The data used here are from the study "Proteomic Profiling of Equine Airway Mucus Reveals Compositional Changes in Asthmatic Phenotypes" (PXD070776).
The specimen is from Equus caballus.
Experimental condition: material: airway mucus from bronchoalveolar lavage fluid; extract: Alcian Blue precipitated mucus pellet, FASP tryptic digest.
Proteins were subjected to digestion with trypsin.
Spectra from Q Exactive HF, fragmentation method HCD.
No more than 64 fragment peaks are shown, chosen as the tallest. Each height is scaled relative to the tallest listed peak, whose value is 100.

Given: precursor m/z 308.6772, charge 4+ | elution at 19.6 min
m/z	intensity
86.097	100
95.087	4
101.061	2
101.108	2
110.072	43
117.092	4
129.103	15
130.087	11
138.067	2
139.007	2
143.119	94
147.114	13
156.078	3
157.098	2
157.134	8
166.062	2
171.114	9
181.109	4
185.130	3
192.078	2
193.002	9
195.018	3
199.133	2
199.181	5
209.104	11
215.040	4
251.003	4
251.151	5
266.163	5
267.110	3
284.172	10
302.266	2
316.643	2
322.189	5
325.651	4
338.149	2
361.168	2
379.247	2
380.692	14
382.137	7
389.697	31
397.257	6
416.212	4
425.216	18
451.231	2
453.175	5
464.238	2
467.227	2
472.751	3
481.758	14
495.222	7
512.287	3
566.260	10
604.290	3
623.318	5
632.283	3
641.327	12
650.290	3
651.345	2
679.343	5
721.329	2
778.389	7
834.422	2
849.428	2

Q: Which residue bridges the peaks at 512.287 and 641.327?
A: Taking the difference yields 129.040, in agreement with glutamate (E), residue mass 129.043.

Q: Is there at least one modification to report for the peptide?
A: No reportable modification.

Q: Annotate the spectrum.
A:
m/z 147.114: y1 +K
m/z 284.172: y2 +H
m/z 397.257: y3 +I
m/z 199.133: y3++
m/z 512.287: y4 +D
m/z 641.327: y5 +E
m/z 778.389: y6 +H
m/z 389.697: y6++
m/z 849.428: y7 +A
m/z 425.216: y7++
m/z 481.758: y8++ +L
m/z 157.098: b2 +VG
m/z 130.087: y1-NH3
m/z 266.163: y2-H2O
m/z 379.247: y3-H2O
m/z 623.318: y5-H2O
m/z 380.692: y6-H2O++
m/z 416.212: y7-H2O++
m/z 472.751: y8-H2O++
m/z 129.103: a2
m/z 143.119: internal GL-CO
m/z 157.134: internal LA-CO
m/z 171.114: internal GL
m/z 181.109: internal AH-CO
m/z 185.130: internal LA
m/z 209.104: internal AH
m/z 251.151: internal IH
m/z 267.110: internal HE
m/z 322.189: internal LAH
m/z 338.149: internal AHE
m/z 382.137: internal HED
m/z 451.231: internal LAHE
m/z 453.175: internal AHED
m/z 495.222: internal HEDI
m/z 86.097: immonium L/I
m/z 101.108: immonium K
m/z 110.072: immonium H

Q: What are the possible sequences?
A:
1. VGLLAHEDIHK (confidence 99%)